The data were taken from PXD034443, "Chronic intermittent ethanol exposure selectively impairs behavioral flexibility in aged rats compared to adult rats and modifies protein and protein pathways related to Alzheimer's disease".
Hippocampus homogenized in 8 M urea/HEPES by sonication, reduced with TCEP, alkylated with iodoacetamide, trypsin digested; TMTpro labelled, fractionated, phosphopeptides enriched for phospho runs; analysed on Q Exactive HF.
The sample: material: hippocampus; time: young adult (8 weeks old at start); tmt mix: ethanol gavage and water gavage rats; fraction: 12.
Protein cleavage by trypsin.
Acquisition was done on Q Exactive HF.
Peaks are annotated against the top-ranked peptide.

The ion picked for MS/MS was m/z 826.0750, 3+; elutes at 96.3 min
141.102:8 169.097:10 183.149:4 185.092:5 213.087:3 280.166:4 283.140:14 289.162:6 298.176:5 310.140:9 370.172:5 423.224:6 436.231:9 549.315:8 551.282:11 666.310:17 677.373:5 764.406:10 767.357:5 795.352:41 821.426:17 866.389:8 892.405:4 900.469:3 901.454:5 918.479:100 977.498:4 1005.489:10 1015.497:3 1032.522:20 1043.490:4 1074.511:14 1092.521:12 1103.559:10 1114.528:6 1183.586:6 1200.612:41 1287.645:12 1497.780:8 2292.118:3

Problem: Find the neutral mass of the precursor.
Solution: With 1.00728 as the proton mass, (m/z − 1.00728) × 3 = 2475.203 Da.

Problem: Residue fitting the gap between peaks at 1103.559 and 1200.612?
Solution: The spacing of 97.053 matches proline (P), whose residue mass is 97.053.

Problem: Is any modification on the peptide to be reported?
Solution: Yes. Mods: acetylation on the N-terminus.

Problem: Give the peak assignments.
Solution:
289.162,y3 +GGR
436.231,y4 +F
549.315,y5 +L
677.373,y6 +Q
764.406,y7 +S
821.426,y8 +G
918.479,y9 +P
1032.522,y10 +N
1103.559,y11 +A
1200.612,y12 +P
1287.645,y13 +S
1497.780,y15 +PL
2292.118,y22
185.092,b2 +(+42.01)-AA
900.469,y9-18
901.454,y9-17
1015.497,y10-17
1183.586,y12-17
141.102,int AP-28
169.097,int AP
213.087,int PD
280.166,int PLS-18
283.140,int PAN
298.176,int PLS
310.140,int PPD
370.172,int SPAN
423.224,int PPDL
551.282,int PPDLQ
666.310,int PPDLQD

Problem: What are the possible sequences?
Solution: (+42.01)-AAPPDLQDEPLSPANPGSQLFGGR
Confidence: confident, 99%

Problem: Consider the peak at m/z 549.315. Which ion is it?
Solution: You are looking at y5 at m/z 549.315, which corresponds to the last 5 residues (LFGGR), charge 1+.

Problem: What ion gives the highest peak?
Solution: That's y9 at m/z 918.479, in other words the last 9 residues (PGSQLFGGR), charge 1+.

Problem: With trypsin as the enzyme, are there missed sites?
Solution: None present.